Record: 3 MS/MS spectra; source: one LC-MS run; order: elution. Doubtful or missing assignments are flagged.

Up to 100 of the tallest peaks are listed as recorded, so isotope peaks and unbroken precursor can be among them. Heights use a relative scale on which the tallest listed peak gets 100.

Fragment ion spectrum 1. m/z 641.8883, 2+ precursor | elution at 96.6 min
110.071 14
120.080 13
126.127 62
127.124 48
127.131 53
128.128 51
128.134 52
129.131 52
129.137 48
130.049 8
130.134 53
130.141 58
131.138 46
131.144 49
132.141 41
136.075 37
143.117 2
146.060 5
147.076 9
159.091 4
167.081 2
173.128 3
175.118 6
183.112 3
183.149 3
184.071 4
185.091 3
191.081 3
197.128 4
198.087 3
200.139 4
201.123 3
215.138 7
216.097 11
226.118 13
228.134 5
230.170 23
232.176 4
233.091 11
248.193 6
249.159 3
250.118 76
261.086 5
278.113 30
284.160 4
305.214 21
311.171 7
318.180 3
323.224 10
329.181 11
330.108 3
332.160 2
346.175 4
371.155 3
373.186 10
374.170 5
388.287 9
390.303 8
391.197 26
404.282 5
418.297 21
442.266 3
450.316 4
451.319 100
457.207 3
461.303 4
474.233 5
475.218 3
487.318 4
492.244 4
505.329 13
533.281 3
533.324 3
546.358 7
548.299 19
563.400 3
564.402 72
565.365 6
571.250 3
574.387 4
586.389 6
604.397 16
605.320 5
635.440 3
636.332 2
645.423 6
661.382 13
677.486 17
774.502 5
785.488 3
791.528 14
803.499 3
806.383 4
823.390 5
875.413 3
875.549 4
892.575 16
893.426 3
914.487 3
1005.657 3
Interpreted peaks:
* 451.319 = y1 +K[TMTpro]
* 564.402 = y2 +L
* 677.486 = y3 +L
* 791.528 = y4 +N
* 892.575 = y5 +T
* 1005.657 = y6 +L
* 278.113 = b2 +NY
* 391.197 = b3 +L
* 492.244 = b4 +T
* 774.502 = y4-NH3
* 875.549 = y5-NH3
* 261.086 = b2-NH3
* 373.186 = b3-H2O
* 374.170 = b3-NH3
* 474.233 = b4-H2O
* 475.218 = b4-NH3
* 250.118 = a2
* 197.128 = int. LT-H2O
* 198.087 = int. TN-H2O
* 200.139 = int. NL-CO
* 215.138 = int. LT
* 216.097 = int. TN
* 228.134 = int. NL
* 311.171 = int. LTN-H2O
* 329.181 = int. LTN
* 442.266 = int. LTNL
* 136.075 = imm Y
* 305.214 = tag ion
* 126.127 = reporter
* 127.124 = reporter
* 127.131 = reporter
* 128.128 = reporter
* 128.134 = reporter
* 129.131 = reporter
* 129.137 = reporter
* 130.134 = reporter
* 130.141 = reporter
* 131.138 = reporter
* 131.144 = reporter
* 132.141 = reporter
Suggested sequence: NYLTNLLK[TMTpro]
Match confidence: high, 99%

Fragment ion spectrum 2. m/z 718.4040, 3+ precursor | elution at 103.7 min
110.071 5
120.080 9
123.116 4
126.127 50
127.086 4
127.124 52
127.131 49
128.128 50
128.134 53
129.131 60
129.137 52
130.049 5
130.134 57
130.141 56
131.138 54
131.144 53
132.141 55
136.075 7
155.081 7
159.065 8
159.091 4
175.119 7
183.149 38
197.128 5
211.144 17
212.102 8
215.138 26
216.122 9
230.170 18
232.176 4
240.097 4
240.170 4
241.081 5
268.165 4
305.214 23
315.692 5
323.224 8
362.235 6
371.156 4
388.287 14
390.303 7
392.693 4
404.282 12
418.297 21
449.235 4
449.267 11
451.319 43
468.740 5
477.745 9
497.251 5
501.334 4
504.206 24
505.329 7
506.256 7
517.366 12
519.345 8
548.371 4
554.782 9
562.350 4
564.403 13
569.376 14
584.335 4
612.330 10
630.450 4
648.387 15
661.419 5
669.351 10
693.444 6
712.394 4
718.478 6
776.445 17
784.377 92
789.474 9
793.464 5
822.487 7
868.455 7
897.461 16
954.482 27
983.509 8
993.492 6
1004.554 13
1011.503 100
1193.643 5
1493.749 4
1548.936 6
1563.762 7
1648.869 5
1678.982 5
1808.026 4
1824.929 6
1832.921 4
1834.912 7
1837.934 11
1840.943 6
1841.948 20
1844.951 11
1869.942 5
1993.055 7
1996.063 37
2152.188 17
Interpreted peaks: nothing assigned
Suggested sequence: unidentified

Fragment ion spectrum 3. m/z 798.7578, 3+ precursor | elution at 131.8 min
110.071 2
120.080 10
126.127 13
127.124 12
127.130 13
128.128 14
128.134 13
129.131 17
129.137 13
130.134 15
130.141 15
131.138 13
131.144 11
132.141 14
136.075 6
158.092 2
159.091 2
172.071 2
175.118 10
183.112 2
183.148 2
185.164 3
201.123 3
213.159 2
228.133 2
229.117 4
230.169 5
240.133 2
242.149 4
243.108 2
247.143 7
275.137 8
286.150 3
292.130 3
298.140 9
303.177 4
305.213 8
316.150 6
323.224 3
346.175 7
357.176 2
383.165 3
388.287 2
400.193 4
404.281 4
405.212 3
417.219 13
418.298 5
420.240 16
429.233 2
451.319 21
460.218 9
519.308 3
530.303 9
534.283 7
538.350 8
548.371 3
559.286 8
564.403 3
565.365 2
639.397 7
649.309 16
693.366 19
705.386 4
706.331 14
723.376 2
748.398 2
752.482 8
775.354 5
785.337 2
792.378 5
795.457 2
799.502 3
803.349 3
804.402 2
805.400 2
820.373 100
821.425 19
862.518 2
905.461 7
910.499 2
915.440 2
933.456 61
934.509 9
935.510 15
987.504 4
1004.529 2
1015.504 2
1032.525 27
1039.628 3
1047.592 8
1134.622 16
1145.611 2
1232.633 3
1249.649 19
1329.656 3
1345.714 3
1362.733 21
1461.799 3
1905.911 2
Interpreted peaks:
* 175.118 = y1 +R
* 303.177 = y2 +Q
* 417.219 = y3 +N
* 530.303 = y4 +I
* 693.366 = y5 +Y
* 821.425 = y6 +Q
* 934.509 = y7 +L
* 1047.592 = y8 +L
* 1134.622 = y9 +S
* 1249.649 = y10 +D
* 1362.733 = y11 +I
* 1461.799 = y12 +V
* 420.240 = b1 +[TMTpro]-N[Deamidated]
* 534.283 = b2 +N
* 649.309 = b3 +D
* 706.331 = b4 +G
* 820.373 = b5 +N
* 933.456 = b6 +L
* 1032.525 = b7 +V
* 1145.611 = b8 +I
* 158.092 = y1-NH3
* 286.150 = y2-NH3
* 400.193 = y3-NH3
* 804.402 = y6-NH3
* 1232.633 = y10-NH3
* 1345.714 = y11-NH3
* 803.349 = b5-NH3
* 915.440 = b6-H2O
* 1015.504 = b7-NH3
* 1329.656 = b10-H2O
* 792.378 = a5
* 905.461 = a6
* 1004.529 = a7
* 172.071 = int. GN
* 183.112 = int. SL-H2O
* 185.164 = int. LV-CO
* 201.123 = int. SL
* 213.159 = int. LV
* 228.133 = int. NL
* 229.117 = int. ID
* 242.149 = int. LQ
* 243.108 = int. NQ
* 292.130 = int. QY
* 298.140 = int. IDS-H2O
* 316.150 = int. IDS
* 405.212 = int. LQY
* 429.233 = int. IDSL
* 136.075 = imm Y
* 305.213 = tag ion
* 126.127 = reporter
* 127.124 = reporter
* 127.130 = reporter
* 128.128 = reporter
* 128.134 = reporter
* 129.131 = reporter
* 129.137 = reporter
* 130.134 = reporter
* 130.141 = reporter
* 131.138 = reporter
* 131.144 = reporter
* 132.141 = reporter
Suggested sequence: [TMTpro]-N[Deamidated]NDGNLVIDSLLQYINQR
Match confidence: fairly high, 95%

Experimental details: Species: Mus musculus. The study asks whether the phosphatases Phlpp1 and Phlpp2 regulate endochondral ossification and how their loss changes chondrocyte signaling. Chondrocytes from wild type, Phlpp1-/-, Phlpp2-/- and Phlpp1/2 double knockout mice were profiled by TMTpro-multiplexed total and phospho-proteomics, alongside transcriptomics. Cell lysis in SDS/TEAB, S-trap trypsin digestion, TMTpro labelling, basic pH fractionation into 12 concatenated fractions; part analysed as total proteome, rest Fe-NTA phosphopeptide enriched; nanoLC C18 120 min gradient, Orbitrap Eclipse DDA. Experimental condition: material: chondrocytes; extract: total protein (unenriched); fraction: 11. Digestion: trypsin.